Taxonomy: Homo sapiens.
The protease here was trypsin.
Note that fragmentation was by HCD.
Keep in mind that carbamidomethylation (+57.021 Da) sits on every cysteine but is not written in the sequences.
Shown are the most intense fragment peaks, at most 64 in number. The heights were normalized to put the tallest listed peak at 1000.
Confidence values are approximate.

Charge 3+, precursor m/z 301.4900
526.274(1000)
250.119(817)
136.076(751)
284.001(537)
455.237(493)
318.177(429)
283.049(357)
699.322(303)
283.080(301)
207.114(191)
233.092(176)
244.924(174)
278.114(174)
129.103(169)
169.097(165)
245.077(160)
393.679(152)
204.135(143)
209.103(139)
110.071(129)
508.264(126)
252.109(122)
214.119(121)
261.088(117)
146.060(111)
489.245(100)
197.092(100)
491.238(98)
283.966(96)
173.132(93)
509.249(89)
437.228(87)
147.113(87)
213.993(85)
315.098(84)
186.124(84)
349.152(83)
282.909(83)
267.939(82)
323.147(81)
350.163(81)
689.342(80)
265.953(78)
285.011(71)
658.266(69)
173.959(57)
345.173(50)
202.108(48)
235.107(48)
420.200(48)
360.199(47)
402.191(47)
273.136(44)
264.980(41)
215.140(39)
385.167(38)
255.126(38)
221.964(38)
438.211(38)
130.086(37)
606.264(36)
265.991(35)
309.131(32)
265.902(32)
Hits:
1. VNYAHNGK: strong
Mods: none
Chemical formula: C39H59N13O12
Calculated mass: 901.4406 Da
Error: +8.4 ppm
Bonds covered: 7 of 7
Protein: Beta,beta-carotene 15,15'-dioxygenase (BCO1, Q9HAY6)
Species: Homo sapiens
Precursor neutral mass: 901.448 Da
What each peak is:
147.113 → y_1
204.135 → y_2
318.177 → y_3
455.237 → y_4
526.274 → y_5
689.342 → y_6
345.173 → y_6++
402.191 → y_7++
214.119 → b_2
699.322 → b_6
350.163 → b_6++
129.103 → y_1-H2O
130.086 → y_1-NH3
437.228 → y_4-H2O
438.211 → y_4-NH3
509.249 → y_5-NH3
255.126 → y_5-NH3++
393.679 → y_7-NH3++
197.092 → b_2-NH3
186.124 → a_2
207.114 → internal YA-CO
209.103 → internal AH
235.107 → internal YA
250.119 → internal NY-CO
252.109 → internal HN
278.114 → internal NY
309.131 → internal HNG
323.147 → internal AHN
349.152 → internal NYA
110.071 → H immonium
136.076 → Y immonium